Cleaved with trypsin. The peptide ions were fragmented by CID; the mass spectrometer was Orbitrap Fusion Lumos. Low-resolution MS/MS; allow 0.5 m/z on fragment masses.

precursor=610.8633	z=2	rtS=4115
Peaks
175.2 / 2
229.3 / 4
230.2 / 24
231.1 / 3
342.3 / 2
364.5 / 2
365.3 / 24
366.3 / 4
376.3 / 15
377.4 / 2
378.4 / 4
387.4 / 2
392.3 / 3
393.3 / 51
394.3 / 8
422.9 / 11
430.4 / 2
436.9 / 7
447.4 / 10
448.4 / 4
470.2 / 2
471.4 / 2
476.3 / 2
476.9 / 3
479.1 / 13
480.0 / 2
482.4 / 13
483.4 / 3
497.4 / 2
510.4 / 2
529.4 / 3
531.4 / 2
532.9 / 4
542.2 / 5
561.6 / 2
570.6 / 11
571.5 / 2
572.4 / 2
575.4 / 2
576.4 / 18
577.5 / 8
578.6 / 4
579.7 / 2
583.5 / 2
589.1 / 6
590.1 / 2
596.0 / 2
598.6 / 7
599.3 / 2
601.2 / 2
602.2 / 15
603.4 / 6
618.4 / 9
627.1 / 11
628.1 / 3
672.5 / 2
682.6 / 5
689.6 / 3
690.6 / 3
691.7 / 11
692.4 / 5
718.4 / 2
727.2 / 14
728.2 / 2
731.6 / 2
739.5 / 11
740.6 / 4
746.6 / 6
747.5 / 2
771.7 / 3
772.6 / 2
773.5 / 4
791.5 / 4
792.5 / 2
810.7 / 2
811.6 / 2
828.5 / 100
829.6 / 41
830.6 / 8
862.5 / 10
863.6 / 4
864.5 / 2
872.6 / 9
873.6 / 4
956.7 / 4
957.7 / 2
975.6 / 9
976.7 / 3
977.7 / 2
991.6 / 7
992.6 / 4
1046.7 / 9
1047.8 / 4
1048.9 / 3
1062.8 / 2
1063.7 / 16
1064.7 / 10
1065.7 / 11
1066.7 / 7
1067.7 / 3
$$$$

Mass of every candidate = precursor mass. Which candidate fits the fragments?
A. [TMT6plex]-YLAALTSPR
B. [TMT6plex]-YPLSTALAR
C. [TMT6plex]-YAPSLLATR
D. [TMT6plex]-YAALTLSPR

The answer is B. Counting the matched b and y ions gives 7 for A, 14 for B, 6 for C and 5 for D.

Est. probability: 99%
Assigned peaks:
  175.2 y1
  342.3 y3-NH3
  365.3 a1
  393.3 b1
  394.3 b1 isotope
  575.4 a3
  602.2 precursor-H2O++
  603.4 b3
  618.4 y6
  672.5 b4-H2O
  731.6 y7
  773.5 b5-H2O
  791.5 b5
  792.5 b5 isotope
  828.5 y8
  829.6 y8 isotope
  862.5 b6
  863.6 b6 isotope
  975.6 b7
  976.7 b7 isotope
  1046.7 b8
  1047.8 b8 isotope